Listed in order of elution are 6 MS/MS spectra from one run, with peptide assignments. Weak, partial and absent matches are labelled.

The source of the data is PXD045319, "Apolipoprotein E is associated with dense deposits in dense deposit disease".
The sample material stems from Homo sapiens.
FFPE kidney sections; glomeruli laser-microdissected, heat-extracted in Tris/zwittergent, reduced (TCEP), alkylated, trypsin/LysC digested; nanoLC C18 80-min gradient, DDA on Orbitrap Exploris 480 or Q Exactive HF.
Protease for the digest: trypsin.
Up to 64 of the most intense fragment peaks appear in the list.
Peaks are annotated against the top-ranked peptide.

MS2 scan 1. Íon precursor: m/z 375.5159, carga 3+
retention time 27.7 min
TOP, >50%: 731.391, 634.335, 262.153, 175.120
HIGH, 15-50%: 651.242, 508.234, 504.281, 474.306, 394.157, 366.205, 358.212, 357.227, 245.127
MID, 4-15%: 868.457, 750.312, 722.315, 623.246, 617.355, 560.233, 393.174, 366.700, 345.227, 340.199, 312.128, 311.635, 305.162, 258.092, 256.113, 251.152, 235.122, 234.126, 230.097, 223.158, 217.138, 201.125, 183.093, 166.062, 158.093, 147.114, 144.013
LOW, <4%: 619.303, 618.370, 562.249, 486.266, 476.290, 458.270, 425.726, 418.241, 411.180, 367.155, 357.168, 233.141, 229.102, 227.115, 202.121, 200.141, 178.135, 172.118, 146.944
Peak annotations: {"y(1) +R": 175.120, "y(2) +S": 262.153, "y(4) +VI": 474.306, "y(5) +C(cam)": 634.335, "y(6) +P": 731.391, "y(7) +H": 868.457, "b(3) +C(pyrocam)LH": 394.157, "b(5) +PC(cam)": 651.242, "b(6) +V": 750.312, "y(1)-NH3": 158.093, "y(2)-NH3": 245.127, "y(3)-H2O": 357.227, "y(3)-NH3": 358.212, "y(7)-H2O++": 425.726, "a(2)": 229.102, "a(5)": 623.246, "a(6)": 722.315, "internal-IS": 201.125, "internal-LH-CO": 223.158, "internal-PC(cam)-CO": 230.097, "internal-HP": 235.122, "internal-LH": 251.152, "internal-PC(cam)": 258.092, "internal-LHPC(cam)": 508.234}
Candidate: C(pyrocam)LHPC(cam)VISR
Match confidence: 75%

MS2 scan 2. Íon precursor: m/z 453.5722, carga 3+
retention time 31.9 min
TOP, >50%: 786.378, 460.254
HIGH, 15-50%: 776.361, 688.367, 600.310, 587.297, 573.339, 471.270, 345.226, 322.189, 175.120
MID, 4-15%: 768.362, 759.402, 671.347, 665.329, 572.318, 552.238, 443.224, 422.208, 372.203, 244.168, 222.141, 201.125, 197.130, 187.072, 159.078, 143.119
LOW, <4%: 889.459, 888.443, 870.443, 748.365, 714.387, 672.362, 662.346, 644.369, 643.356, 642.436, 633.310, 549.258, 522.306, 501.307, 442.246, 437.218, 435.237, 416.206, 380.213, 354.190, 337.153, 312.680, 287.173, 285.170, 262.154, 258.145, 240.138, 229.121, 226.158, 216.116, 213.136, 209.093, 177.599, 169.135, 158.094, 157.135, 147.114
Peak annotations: {"y(1) +K": 147.114, "y(4) +QNA": 460.254, "y(5) +L": 573.339, "y(5)++": 287.173, "y(6) +A": 644.369, "y(7) +D": 759.402, "b(2) +EK": 258.145, "b(5) +DLN": 600.310, "b(7) +DA": 786.378, "y(2)-NH3": 201.125, "y(4)-H2O": 442.246, "y(4)-NH3": 443.224, "b(2)-H2O": 240.138, "b(7)-H2O": 768.362, "internal-DA-CO": 159.078, "internal-DA": 187.072, "internal-DL": 229.121}
Candidate: EKDLNDALQNAK
Match confidence: 90%
Precursor mass error: +8.1 ppm
Source protein: Nesprin-1 (SYNE1, Q8NF91)
Protein's organism: Homo sapiens

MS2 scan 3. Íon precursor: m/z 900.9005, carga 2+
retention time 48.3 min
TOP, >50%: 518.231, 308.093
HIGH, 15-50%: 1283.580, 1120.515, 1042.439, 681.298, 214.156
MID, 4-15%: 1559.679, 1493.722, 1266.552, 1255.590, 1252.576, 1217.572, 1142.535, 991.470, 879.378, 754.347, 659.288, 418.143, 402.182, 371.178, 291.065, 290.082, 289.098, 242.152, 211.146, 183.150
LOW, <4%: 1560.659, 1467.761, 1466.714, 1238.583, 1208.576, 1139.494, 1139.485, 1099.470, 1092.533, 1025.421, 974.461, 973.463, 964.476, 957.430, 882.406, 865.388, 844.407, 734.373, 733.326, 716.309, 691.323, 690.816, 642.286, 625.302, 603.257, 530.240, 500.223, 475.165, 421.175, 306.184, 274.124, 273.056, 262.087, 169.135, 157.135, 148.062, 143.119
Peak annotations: {"y(1) +E": 148.062, "y(2) +C(cam)": 308.093, "y(3) +I": 421.175, "y(4) +P": 518.231, "y(5) +Y": 681.298, "y(9)": 1142.535, "y(12) +C(cam)QE": 1559.679, "b(2) +(cam)-AI": 242.152, "b(3) +C(cam)": 402.182, "b(4) +Q": 530.240, "b(5) +E": 659.288, "b(6) +G": 716.309, "b(7) +K": 844.407, "b(8) +F": 991.470, "b(9) +E": 1120.515, "b(10) +Y": 1283.580, "b(10)++": 642.286, "b(11)++ +P": 690.816, "b(12) +I": 1493.722, "y(2)-H2O": 290.082, "y(4)-H2O": 500.223, "y(11)-H2O++": 691.323, "b(8)-H2O": 973.463, "b(10)-NH3": 1266.552, "a(2)": 214.156, "a(10)": 1255.590, "internal-PI-CO": 183.150, "internal-PI": 211.146, "internal-IC(cam)": 274.124, "internal-C(cam)Q": 289.098, "internal-PIC(cam)": 371.178, "internal-C(cam)QE": 418.143, "internal-C(cam)QEG": 475.165, "b(8)-H2O M+1": 974.461}
Candidate: (cam)-AIC(cam)QEGKFEYPIC(cam)E
Match confidence: 65%

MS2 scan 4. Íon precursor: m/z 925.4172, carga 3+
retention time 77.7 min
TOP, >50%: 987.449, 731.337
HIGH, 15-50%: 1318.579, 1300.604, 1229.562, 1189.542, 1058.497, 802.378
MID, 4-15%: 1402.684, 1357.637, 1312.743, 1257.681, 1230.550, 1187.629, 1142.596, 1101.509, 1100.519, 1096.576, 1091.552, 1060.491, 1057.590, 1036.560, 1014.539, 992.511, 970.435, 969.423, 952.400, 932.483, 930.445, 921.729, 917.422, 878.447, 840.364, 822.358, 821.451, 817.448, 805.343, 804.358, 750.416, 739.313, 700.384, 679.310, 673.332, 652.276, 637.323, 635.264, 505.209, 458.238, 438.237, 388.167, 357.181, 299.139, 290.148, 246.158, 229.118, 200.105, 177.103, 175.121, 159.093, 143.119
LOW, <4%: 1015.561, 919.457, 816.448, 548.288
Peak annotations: {"y(1) +R": 175.121, "y(2) +D": 290.148, "y(6)": 731.337, "y(7) +A": 802.378, "y(8) +Q": 930.445, "y(9) +G": 987.449, "y(10) +A": 1058.497, "y(11) +M": 1189.542, "y(12) +E": 1318.579, "b(4)": 505.209, "b(5) +F": 652.276, "b(6) +S": 739.313, "b(7) +T": 840.364, "b(9) +FL": 1100.519, "b(10) +E": 1229.562, "b(11) +A": 1300.604, "b(12) +G": 1357.637, "y(9)-NH3": 970.435, "b(5)-NH3": 635.264, "b(7)-H2O": 822.358, "b(8)-H2O": 969.423, "a(1)": 177.103, "internal-QA": 200.105, "internal-EAGV": 357.181, "internal-MAGQ": 388.167}
Candidate: (cam)-FGQDFSTFLEAGVEMAGQAPSQEDR
Match confidence: 50%
Other contenders: FGQD(cam)FSTFLEAGVEMAGQAPSQEDR [5%]

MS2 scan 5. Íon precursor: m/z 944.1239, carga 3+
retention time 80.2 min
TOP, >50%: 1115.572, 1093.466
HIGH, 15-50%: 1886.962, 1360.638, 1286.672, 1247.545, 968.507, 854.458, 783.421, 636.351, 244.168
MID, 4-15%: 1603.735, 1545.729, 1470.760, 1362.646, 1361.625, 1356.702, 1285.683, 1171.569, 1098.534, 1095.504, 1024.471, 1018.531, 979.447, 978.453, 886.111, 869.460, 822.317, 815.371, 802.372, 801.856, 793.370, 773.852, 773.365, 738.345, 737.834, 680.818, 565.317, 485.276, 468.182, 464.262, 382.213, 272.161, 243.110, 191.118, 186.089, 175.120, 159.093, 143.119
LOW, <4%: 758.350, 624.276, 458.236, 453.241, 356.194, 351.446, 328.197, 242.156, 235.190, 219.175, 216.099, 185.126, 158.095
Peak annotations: {"y(1) +R": 175.120, "y(4) +AAF": 464.262, "y(5) +T": 565.317, "y(6) +A": 636.351, "y(7) +F": 783.421, "y(8) +A": 854.458, "y(9) +N": 968.507, "y(10) +F": 1115.572, "y(12) +GI": 1285.683, "y(13) +A": 1356.702, "y(14) +N": 1470.760, "y(17)++ +PGI": 869.460, "b(2) +(cam)-TL": 272.161, "b(4) +GE": 458.236, "b(6) +YH": 758.350, "b(7) +G": 815.371, "b(8) +Y": 978.453, "b(9) +D": 1093.466, "b(11) +PG": 1247.545, "b(11)++": 624.276, "b(12) +I": 1360.638, "b(12)++": 680.818, "b(13)++ +N": 737.834, "b(14) +A": 1545.729, "b(14)++": 773.365, "b(15)++ +G": 801.856, "b(19)++": 1024.471, "y(1)-NH3": 158.095, "y(10)-NH3": 1098.534, "b(15)-NH3++": 793.370, "a(2)": 244.168, "internal-NA": 186.089, "internal-NAG": 243.110, "internal-GINA": 356.194, "internal-PGIN": 382.213}
Candidate: (cam)-TLGEYHGYDPGINAGIFNAFATAAFR
Match confidence: 25%
Other contenders: TLGEYH(cam)GYDPGINAGIFNAFATAAFR [20%]; TLGE(cam)YHGYDPGINAGIFNAFATAAFR [10%]

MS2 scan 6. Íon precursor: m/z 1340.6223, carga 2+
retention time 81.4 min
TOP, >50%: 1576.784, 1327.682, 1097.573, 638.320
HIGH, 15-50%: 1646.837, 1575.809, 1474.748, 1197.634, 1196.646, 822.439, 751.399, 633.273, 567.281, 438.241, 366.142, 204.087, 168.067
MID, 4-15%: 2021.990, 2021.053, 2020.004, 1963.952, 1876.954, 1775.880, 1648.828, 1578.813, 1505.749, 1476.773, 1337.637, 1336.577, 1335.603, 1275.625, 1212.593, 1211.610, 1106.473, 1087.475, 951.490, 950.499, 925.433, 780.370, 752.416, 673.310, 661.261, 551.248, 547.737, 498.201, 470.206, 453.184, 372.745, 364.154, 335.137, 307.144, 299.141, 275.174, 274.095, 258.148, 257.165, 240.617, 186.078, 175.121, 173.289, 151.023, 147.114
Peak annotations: {"y(1) +K": 147.114, "y(2) +Q": 275.174, "y(3) +Y": 438.241, "y(4) +Q(deam)": 567.281, "y(5) +A": 638.320, "y(6) +L": 751.399, "y(7) +A": 822.439, "y(8) +Q": 950.499, "y(9) +F": 1097.573, "y(10) +V": 1196.646, "y(11) +M": 1327.682, "y(12) +F": 1474.748, "y(13) +T": 1575.809, "y(14) +A": 1646.837, "y(18)": 2020.004, "b(5)": 498.201, "b(6) +Y": 661.261, "y(2)-H2O": 257.165, "y(2)-NH3": 258.148, "b(3)-H2O": 366.142, "b(13)-NH3": 1336.577, "a(2)": 299.141, "a(5)": 470.206, "a(6)": 633.273, "internal-YGGG": 335.137, "internal-AQ(deam)Y": 364.154}
Candidate: YYGGGYGSTQATFMVFQALAQ(deam)YQK
Match confidence: 99%
Precursor mass error: -0.6 ppm